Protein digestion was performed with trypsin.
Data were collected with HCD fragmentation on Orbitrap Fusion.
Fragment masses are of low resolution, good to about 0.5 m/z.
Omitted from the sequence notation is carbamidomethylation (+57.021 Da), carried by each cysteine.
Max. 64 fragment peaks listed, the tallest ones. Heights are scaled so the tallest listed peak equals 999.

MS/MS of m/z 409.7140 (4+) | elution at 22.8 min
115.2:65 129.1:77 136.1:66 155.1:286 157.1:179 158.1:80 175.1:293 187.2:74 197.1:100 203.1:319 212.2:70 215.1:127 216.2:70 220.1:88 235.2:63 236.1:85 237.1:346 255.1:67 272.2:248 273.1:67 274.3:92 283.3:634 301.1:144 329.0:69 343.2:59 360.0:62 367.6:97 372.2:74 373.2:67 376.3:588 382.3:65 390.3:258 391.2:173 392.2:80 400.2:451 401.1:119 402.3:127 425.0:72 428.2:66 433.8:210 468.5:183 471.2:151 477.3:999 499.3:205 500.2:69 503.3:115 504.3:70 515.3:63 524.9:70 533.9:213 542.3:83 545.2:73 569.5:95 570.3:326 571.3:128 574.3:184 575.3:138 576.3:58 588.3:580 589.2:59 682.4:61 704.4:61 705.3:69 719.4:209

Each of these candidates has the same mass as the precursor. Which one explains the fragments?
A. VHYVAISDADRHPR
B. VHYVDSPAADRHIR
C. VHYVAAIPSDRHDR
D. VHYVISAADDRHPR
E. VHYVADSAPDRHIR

A, i.e. VHYVAISDADRHPR.

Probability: 99%
Assignments: 136.1: Y immonium, 157.1: y1-H2O, 175.1: y1, 237.1: b2, 255.1: y2-NH3, 272.2: y2, 283.3: y4 2+, 372.2: a3, 376.3: y6 2+, 400.2: b3, 401.1: b3 isotope, 433.8: y7 2+, 471.2: a4, 477.3: y8 2+, 499.3: b4, 500.2: b4 isotope, 533.9: y9 2+, 542.3: a5, 569.5: y10 2+, 570.3: b5, 571.3: b5 isotope